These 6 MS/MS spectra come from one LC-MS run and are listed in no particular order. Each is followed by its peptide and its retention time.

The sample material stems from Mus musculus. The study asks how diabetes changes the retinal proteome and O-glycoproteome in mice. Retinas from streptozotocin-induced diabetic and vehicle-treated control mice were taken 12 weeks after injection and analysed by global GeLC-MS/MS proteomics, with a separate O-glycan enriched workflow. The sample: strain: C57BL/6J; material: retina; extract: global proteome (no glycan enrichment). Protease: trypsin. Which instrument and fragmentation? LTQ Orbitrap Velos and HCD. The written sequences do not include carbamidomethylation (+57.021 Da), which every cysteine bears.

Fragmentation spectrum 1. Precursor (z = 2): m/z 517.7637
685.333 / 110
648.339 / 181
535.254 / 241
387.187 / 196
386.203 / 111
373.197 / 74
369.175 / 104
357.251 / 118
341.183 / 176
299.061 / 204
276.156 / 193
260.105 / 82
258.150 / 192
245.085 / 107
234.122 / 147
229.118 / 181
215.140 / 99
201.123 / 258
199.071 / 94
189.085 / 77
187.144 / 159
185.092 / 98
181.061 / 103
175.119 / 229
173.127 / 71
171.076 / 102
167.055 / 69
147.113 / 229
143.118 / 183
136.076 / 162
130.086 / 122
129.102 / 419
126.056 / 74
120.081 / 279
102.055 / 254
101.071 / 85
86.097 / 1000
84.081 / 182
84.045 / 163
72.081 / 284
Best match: ESGLLMQEK (99%)
Peak annotations: {"E-H2O immonium": 84.045, "K-NH3 immonium": 84.081, "L/I immonium": 86.097, "Q immonium": 101.071, "a(1)": 102.055, "y(1)-H2O": 129.102, "y(1)-NH3": 130.086, "y(1)": 147.113, "a(2)": 189.085, "b(2)-H2O": 199.071, "y(2)": 276.156, "b(4)-H2O": 369.175, "y(3)-H2O": 386.203, "b(4)": 387.187, "y(4)": 535.254, "y(5)": 648.339}
Recorded at 17.5 min

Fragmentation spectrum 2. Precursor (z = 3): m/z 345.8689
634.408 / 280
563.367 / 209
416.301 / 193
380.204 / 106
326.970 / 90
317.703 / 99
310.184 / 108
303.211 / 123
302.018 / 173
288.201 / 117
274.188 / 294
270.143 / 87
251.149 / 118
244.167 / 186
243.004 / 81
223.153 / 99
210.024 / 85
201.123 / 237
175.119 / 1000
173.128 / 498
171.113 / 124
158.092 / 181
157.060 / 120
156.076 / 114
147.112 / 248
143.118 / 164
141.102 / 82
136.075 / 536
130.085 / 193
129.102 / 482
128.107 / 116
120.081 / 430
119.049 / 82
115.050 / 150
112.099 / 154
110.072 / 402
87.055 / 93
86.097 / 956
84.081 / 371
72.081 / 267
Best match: SNSLAFIKR (95%)
Peak annotations: {"K-NH3 immonium": 84.081, "L/I immonium": 86.097, "N immonium": 87.055, "F immonium": 120.081, "y(1)-NH3": 158.092, "y(1)": 175.119, "y(2)": 303.211, "y(5) 2+": 317.703, "y(3)": 416.301, "y(4)": 563.367, "y(5)": 634.408}
Recorded at 20.6 min

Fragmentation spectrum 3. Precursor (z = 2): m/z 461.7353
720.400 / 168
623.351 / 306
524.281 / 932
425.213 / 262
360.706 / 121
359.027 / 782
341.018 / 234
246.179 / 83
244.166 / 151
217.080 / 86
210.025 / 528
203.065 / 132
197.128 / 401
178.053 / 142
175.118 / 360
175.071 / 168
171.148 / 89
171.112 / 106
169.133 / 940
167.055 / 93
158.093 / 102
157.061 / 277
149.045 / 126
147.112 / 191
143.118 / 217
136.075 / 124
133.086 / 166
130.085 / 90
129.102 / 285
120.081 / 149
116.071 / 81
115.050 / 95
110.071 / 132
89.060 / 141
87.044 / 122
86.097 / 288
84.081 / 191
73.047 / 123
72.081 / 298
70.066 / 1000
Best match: SDPVVSYR (99%)
Peak annotations: {"P immonium": 70.066, "V immonium": 72.081, "Y immonium": 136.075, "y(1)-NH3": 158.093, "a(2)": 175.071, "y(1)": 175.118, "b(2)": 203.065, "y(6) 2+": 360.706, "y(3)": 425.213, "y(4)": 524.281, "y(5)": 623.351, "y(6)": 720.400}
Recorded at 14.6 min

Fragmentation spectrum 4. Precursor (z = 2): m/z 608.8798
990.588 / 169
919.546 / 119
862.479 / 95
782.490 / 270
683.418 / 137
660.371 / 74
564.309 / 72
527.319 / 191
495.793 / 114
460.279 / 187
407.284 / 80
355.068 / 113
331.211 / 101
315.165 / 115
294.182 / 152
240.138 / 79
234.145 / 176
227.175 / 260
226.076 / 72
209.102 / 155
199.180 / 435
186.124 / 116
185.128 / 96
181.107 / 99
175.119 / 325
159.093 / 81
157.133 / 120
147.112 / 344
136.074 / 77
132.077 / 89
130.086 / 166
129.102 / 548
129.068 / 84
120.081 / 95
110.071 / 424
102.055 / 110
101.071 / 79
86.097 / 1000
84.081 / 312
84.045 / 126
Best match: LLAHVRPPVSK (99%)
Peak annotations: {"K-NH3 immonium": 84.081, "L/I immonium": 86.097, "H immonium": 110.071, "y(1)-H2O": 129.102, "y(1)-NH3": 130.086, "y(1)": 147.112, "internal-LA-CO": 157.133, "internal-AH-CO": 181.107, "internal-LA": 185.128, "a(2)": 199.180, "internal-AH": 209.102, "b(2)": 227.175, "y(2)": 234.145, "internal-PPV": 294.182, "y(8) 2+": 460.279, "y(9) 2+": 495.793, "y(5)": 527.319, "y(6)": 683.418, "y(7)": 782.490, "y(8)": 919.546, "y(9)": 990.588}
Recorded at 15.5 min

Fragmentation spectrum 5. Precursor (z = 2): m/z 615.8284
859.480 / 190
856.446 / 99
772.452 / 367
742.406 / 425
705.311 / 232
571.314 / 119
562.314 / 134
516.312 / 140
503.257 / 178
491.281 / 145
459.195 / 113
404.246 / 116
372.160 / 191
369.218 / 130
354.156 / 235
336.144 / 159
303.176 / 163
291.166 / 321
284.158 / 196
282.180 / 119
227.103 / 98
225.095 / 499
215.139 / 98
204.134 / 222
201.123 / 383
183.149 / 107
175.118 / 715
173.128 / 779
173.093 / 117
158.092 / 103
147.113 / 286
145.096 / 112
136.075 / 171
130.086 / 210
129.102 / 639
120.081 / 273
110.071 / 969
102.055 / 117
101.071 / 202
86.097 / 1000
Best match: FSHSPLASLSGK (99%)
Peak annotations: {"L/I immonium": 86.097, "H immonium": 110.071, "F immonium": 120.081, "y(1)-H2O": 129.102, "y(1)-NH3": 130.086, "y(1)": 147.113, "internal-SL-CO": 173.128, "internal-SL": 201.123, "y(2)": 204.134, "internal-SH": 225.095, "internal-PLA": 282.180, "y(3)": 291.166, "b(3)-H2O": 354.156, "b(3)": 372.160, "y(4)": 404.246, "b(4)": 459.195, "y(5)": 491.281, "y(6)": 562.314, "y(8)": 772.452, "y(9)": 859.480}
Recorded at 24.3 min

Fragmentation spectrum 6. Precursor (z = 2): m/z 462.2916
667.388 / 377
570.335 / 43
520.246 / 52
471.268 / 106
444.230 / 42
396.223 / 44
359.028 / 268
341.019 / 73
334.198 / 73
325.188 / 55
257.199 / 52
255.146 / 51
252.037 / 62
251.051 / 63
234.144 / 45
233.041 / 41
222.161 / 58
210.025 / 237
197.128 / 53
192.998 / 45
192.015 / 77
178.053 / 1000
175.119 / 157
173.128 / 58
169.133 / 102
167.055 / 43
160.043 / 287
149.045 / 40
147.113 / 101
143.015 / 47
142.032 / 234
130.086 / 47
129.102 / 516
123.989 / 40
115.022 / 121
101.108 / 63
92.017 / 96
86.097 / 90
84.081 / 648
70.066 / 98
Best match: KKPVQAPR (99%)
Peak annotations: {"P immonium": 70.066, "K-NH3 immonium": 84.081, "a(1)": 101.108, "y(1)": 175.119, "y(2)-NH3": 255.146, "b(2)": 257.199, "y(6) 2+": 334.198, "y(4)": 471.268, "y(5)": 570.335, "y(6)": 667.388}
Recorded at 11.6 min